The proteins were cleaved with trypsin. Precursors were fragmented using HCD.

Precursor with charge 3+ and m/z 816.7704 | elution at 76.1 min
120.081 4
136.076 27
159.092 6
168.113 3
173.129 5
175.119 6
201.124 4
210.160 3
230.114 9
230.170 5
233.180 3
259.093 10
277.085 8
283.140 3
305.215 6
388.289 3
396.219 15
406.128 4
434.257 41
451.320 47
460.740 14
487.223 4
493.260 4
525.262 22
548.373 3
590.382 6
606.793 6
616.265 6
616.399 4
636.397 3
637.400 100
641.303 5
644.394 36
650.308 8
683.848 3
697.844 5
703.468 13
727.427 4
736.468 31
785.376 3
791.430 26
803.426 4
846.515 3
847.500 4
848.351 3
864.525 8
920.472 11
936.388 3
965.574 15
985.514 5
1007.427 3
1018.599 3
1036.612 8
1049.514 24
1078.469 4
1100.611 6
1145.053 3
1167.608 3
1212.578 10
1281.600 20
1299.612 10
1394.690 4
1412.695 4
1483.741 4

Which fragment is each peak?
136.076 = immonium Y, 159.092 = immonium W, 173.129 = internal SI-CO, 201.124 = internal SI, 230.114 = internal TQ, 259.093 = internal EE, 277.085 = internal M(+15.99)E, 305.215 = cleaved tag, 406.128 = internal M(+15.99)EE, 434.257 = b1, 451.320 = y1, 487.223 = internal PLM(+15.99)E, 616.265 = internal PLM(+15.99)EE, 616.399 = a3, 637.400 = y2, 644.394 = b3, 727.427 = b4-CH4SO, 736.468 = y3, 791.430 = b4, 846.515 = y4-H2O, 847.500 = y4-NH3, 864.525 = y4, 920.472 = b5, 965.574 = y5, 985.514 = b6-CH4SO, 1018.599 = y6-H2O, 1036.612 = y6, 1049.514 = b6, 1212.578 = b7, 1281.600 = b8-H2O, 1299.612 = b8, 1394.690 = b9-H2O, 1412.695 = b9, 1483.741 = b10

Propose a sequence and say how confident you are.
(+304.21)-EPLM(+15.99)EEYSIATQVWK(+304.21)
Assignment confidence: 0.99

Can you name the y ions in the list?
y1, y2, y3, y4, y5 and y6.

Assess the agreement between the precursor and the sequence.
Theoretical m/z 816.7707; mass error -0.4 ppm.